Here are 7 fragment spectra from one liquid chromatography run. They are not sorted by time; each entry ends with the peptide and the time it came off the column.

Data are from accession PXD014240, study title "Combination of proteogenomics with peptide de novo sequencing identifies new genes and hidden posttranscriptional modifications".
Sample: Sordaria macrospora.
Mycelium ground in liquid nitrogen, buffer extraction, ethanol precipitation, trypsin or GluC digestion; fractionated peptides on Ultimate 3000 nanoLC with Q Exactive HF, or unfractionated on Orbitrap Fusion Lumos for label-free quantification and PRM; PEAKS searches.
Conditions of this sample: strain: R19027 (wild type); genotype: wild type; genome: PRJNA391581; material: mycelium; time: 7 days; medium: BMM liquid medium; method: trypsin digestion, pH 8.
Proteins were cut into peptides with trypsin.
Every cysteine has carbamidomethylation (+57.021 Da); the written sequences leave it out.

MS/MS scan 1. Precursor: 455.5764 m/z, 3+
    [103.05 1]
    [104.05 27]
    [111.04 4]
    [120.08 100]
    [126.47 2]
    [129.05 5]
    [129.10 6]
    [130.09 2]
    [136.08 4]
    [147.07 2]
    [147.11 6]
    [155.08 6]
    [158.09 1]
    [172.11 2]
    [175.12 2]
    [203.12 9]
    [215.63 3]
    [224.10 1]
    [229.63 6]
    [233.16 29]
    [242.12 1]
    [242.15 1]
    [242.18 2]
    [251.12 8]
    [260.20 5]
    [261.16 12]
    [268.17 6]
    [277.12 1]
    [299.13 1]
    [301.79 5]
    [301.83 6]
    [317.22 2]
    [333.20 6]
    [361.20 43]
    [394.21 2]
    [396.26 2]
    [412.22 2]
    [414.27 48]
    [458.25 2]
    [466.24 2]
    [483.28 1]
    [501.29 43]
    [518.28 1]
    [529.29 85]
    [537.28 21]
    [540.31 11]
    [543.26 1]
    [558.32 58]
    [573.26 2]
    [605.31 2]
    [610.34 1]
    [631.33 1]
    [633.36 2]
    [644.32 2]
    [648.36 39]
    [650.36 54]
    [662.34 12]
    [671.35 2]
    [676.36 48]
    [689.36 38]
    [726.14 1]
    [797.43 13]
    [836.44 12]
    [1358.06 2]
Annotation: 104.05 = imm(M) | 120.08 = imm(F) | 129.10 = y_1-H2O+ | 130.09 = y_1-NH3+ | 147.11 = y_1+ | 155.08 = int(PG) | 224.10 = int(GSP-H2O) | 229.63 = b_4++ | 242.12 = int(GSP) | 242.15 = y_5-H2O++ | 242.18 = y_2-H2O+ | 260.20 = y_2+ | 268.17 = int(PGL) | 299.13 = int(GSPG) | 317.22 = y_3+ | 333.20 = a_3+ | 361.20 = b_3+ | 396.26 = y_4-H2O+ | 414.27 = y_4+ | 458.25 = b_4+ | 501.29 = a_5+ | 529.29 = b_5+ | 540.31 = y_6-H2O+ | 558.32 = y_6+ | 648.36 = a_6+ | 671.35 = y_7-H2O+ | 676.36 = b_6+ | 689.36 = y_7+ | 836.44 = y_8+
Peptide: RGFPAFMGSPGLK
Reliability: 99%
RT: 46.5 min

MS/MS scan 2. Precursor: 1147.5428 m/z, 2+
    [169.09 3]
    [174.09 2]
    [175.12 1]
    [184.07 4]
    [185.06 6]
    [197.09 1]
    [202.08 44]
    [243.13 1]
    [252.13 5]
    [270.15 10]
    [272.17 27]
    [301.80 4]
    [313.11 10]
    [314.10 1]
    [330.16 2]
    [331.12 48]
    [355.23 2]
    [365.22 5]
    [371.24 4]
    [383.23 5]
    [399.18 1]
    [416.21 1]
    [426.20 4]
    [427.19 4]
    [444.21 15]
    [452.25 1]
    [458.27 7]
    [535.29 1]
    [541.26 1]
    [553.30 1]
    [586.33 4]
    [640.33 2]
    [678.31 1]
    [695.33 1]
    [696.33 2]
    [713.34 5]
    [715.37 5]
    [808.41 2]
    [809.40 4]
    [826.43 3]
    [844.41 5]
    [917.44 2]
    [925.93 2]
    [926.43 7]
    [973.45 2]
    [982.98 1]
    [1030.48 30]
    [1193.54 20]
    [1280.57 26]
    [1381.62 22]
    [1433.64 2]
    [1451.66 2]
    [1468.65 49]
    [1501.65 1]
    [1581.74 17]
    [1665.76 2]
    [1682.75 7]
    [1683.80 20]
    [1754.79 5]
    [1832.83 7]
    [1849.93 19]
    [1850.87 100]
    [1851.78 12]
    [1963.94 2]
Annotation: 174.09 = a_2+ | 175.12 = y_1+ | 184.07 = b_2-H2O+ | 185.06 = b_2-NH3+ | 202.08 = b_2+ | 243.13 = int(EL) | 252.13 = int(PAT-H2O) | 270.15 = int(PAT) | 272.17 = y_2+ | 313.11 = b_3-H2O+ | 314.10 = b_3-NH3+ | 330.16 = int(SEL) | 331.12 = b_3+ | 371.24 = y_3+ | 383.23 = int(LPAT) | 426.20 = b_4-H2O+ | 427.19 = b_4-NH3+ | 444.21 = b_4+ | 458.27 = y_4+ | 541.26 = b_5+ | 586.33 = y_5+ | 695.33 = b_7-H2O+ | 696.33 = b_7-NH3+ | 713.34 = b_7+ | 715.37 = y_6+ | 808.41 = b_8-H2O+ | 809.40 = b_8-NH3+ | 826.43 = b_8+ | 844.41 = y_7+ | 917.44 = y_17-NH3++ | 925.93 = y_17++ | 973.45 = y_8+ | 1030.48 = y_9+ | 1193.54 = y_10+ | 1280.57 = y_11+ | 1381.62 = y_12+ | 1433.64 = b_14-NH3+ | 1468.65 = y_13+ | 1581.74 = y_14+ | 1665.76 = y_15-NH3+ | 1850.87 = y_17+ | 1963.94 = y_18+
Peptide: NSELPATLSTSYGEEEQSVPR
Reliability: 99%
RT: 53.0 min

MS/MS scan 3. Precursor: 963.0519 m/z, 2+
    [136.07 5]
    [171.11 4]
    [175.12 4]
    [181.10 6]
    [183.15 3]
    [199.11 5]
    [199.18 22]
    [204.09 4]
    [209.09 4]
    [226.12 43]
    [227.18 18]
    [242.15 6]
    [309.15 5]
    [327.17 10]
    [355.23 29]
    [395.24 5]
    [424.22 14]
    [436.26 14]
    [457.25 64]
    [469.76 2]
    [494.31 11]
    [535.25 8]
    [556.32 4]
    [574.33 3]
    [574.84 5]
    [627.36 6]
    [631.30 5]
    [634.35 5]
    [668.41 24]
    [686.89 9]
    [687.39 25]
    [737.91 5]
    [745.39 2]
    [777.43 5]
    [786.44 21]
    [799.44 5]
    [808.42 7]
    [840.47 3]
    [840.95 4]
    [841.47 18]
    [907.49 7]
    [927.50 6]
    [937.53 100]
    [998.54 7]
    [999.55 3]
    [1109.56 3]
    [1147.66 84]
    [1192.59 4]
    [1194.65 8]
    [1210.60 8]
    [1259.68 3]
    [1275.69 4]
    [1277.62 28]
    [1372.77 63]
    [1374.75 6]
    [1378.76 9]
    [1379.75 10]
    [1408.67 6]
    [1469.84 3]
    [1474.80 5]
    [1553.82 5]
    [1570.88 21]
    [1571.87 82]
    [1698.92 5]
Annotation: 171.11 = int(VA) | 175.12 = y_1+ | 181.10 = int(PT-H2O) | 199.11 = int(PT) | 199.18 = a_2+ | 226.12 = int(QP) | 227.18 = b_2+ | 242.15 = int(IQ) | 309.15 = int(QPT-H2O) | 327.17 = int(QPT) | 355.23 = b_3+ | 424.22 = int(QPTP) | 436.26 = int(PQPL) | 457.25 = y_5+ | 556.32 = y_6+ | 627.36 = y_7+ | 634.35 = int(PTPQPL) | 686.89 = y_15++ | 777.43 = y_17-NH3++ | 840.47 = y_10+ | 937.53 = y_11+ | 1147.66 = y_13+ | 1372.77 = y_15+ | 1570.88 = y_17+ | 1698.92 = y_18+
Peptide: IIQPTPQPLPGGVAVPGGAR
Reliability: 99%
RT: 61.0 min

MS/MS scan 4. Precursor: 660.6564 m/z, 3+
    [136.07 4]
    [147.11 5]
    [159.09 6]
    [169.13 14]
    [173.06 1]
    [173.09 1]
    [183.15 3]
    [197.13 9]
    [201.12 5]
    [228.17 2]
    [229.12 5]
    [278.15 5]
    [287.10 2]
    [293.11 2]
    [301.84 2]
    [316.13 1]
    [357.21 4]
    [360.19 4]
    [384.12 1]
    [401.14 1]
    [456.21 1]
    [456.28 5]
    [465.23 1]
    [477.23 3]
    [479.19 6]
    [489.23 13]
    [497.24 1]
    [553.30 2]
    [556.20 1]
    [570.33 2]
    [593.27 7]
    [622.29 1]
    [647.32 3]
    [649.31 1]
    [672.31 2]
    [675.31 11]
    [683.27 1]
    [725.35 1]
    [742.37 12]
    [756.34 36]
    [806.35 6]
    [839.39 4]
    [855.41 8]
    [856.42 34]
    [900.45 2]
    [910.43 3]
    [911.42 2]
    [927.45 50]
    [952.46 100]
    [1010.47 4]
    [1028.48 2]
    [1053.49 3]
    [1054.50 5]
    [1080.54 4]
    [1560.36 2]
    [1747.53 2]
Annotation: 136.07 = imm(Y) | 147.11 = y_1+ | 159.09 = imm(W) | 169.13 = int(PV-CO) | 173.06 = int(GD) | 173.09 = int(AT) | 197.13 = int(PV) | 201.12 = int(VE-CO) | 228.17 = b_2+ | 229.12 = int(VE) | 278.15 = y_2+ | 287.10 = int(NGD) | 293.11 = int(YE) | 316.13 = int(EW) | 357.21 = b_3+ | 360.19 = int(PVY) | 401.14 = int(NGDN) | 456.28 = b_4+ | 479.19 = int(YEW) | 489.23 = int(PVYE) | 553.30 = b_5-NH3+ | 570.33 = b_5+ | 593.27 = y_4+ | 675.31 = int(PVYEW) | 725.35 = b_7-NH3+ | 742.37 = b_7+ | 756.34 = y_5+ | 806.35 = int(PVYEWM) | 839.39 = b_8-NH3+ | 855.41 = y_6+ | 856.42 = b_8+ | 910.43 = b_9-NH3+ | 927.45 = b_9+ | 952.46 = y_7+ | 1010.47 = b_10-H2O+ | 1028.48 = b_10+ | 1053.49 = y_8+
Peptide: KVEVNGDNATPVYEWMK
Reliability: 99%
RT: 49.3 min

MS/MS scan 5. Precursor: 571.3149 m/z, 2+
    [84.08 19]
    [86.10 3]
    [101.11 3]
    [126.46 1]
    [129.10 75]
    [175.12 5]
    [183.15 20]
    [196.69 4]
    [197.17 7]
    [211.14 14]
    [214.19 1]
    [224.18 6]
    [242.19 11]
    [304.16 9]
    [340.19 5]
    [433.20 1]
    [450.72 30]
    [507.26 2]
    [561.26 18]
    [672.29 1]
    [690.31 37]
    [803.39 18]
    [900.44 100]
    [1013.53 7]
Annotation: 84.08 = imm(K-NH3) | 86.10 = imm(L/I) | 101.11 = a_1+ | 175.12 = y_1+ | 183.15 = int(LP-CO) | 211.14 = int(LP) | 214.19 = a_2+ | 224.18 = b_2-H2O+ | 242.19 = b_2+ | 304.16 = y_2+ | 340.19 = int(PLE) | 433.20 = y_3+ | 450.72 = y_8++ | 507.26 = y_9++ | 561.26 = y_5+ | 672.29 = y_6-H2O+ | 690.31 = y_6+ | 803.39 = y_7+ | 900.44 = y_8+ | 1013.53 = y_9+
Peptide: KLPLEGAEER
Reliability: 99%
RT: 16.3 min

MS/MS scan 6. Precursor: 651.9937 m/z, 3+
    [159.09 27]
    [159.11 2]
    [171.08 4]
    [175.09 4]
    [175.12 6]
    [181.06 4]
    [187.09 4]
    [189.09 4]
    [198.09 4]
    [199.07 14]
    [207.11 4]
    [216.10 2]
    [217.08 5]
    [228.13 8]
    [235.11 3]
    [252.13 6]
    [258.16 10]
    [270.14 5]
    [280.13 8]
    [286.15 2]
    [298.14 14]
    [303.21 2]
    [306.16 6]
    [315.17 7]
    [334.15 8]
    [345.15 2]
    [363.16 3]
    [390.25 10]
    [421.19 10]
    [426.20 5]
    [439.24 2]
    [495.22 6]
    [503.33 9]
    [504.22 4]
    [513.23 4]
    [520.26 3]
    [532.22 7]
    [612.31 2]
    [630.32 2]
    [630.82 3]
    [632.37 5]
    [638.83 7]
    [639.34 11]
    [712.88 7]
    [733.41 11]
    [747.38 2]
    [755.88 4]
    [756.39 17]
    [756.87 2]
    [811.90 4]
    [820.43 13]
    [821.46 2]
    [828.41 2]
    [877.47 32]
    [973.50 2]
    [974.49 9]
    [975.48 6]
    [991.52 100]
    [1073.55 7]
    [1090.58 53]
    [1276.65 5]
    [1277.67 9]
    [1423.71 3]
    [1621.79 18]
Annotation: 159.09 = imm(W) | 175.12 = y_1+ | 189.09 = a_2+ | 198.09 = int(QS-H2O) | 199.07 = b_2-H2O+ | 207.11 = int(SF-CO) | 216.10 = int(QS) | 217.08 = b_2+ | 228.13 = int(VQ) | 235.11 = int(SF) | 258.16 = int(WV-CO) | 286.15 = int(WV) | 298.14 = b_3-H2O+ | 303.21 = y_2+ | 306.16 = int(FW-CO) | 315.17 = int(SVQ) | 334.15 = int(FW) | 345.15 = int(QSF-H2O) | 363.16 = int(QSF) | 390.25 = y_3+ | 421.19 = int(SFW) | 426.20 = b_4-H2O+ | 439.24 = y_8++ | 503.33 = y_4+ | 513.23 = b_5-H2O+ | 520.26 = int(SFWV) | 630.32 = y_11-NH3++ | 632.37 = y_5+ | 638.83 = y_11++ | 733.41 = y_6+ | 755.88 = y_13++ | 877.47 = y_8+ | 973.50 = y_9-H2O+ | 974.49 = y_9-NH3+ | 991.52 = y_9+ | 1073.55 = y_10-NH3+ | 1090.58 = y_10+ | 1276.65 = y_11+ | 1423.71 = y_12+ | 1621.79 = y_14-NH3+
Peptide: ESVQSFWVNGSTEISKR
Reliability: 99%
RT: 48.2 min

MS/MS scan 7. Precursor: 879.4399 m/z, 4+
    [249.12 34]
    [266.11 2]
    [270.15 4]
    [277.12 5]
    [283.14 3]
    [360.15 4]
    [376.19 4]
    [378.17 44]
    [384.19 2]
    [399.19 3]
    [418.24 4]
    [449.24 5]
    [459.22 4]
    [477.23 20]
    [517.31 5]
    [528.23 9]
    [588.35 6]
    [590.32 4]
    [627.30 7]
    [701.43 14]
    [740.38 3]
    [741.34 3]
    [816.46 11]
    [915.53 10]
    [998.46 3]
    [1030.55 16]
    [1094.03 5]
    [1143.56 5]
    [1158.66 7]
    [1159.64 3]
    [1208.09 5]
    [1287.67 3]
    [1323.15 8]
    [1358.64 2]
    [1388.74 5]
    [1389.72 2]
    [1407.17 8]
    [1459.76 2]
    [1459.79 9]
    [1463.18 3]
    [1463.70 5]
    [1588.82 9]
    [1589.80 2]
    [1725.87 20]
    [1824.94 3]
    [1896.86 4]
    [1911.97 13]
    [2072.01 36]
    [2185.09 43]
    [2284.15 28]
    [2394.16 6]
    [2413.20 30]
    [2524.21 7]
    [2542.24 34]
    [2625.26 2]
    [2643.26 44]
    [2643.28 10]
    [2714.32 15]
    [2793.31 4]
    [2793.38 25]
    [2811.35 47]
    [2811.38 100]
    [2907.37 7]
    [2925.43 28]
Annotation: 249.12 = b_2+ | 270.15 = int(PAT) | 277.12 = int(FE) | 283.14 = int(NPA) | 360.15 = b_3-H2O+ | 376.19 = int(FEV) | 378.17 = b_3+ | 384.19 = int(NPAT) | 399.19 = int(PATE) | 418.24 = y_4+ | 449.24 = a_4+ | 459.22 = b_4-H2O+ | 477.23 = b_4+ | 517.31 = y_5+ | 528.23 = int(PATEE) | 588.35 = y_6+ | 590.32 = b_5+ | 627.30 = int(PATEEV) | 701.43 = y_7+ | 816.46 = y_8+ | 915.53 = y_9+ | 1030.55 = y_10+ | 1158.66 = y_11+ | 1388.74 = y_13+ | 1459.79 = y_14+ | 1588.82 = y_15+ | 1725.87 = y_16+ | 1824.94 = y_17+ | 1911.97 = y_18+ | 2072.01 = y_19+ | 2185.09 = y_20+ | 2284.15 = y_21+ | 2413.20 = y_22+ | 2524.21 = y_23-H2O+ | 2542.24 = y_23+ | 2625.26 = y_24-H2O+ | 2643.28 = y_24+ | 2714.32 = y_25+ | 2793.38 = y_26-H2O+ | 2811.38 = y_26+ | 2925.43 = y_27+
Peptide: TFEVINPATEEVICSVHEATEKDVDLAVTAAR
Reliability: 99%
RT: 86.4 min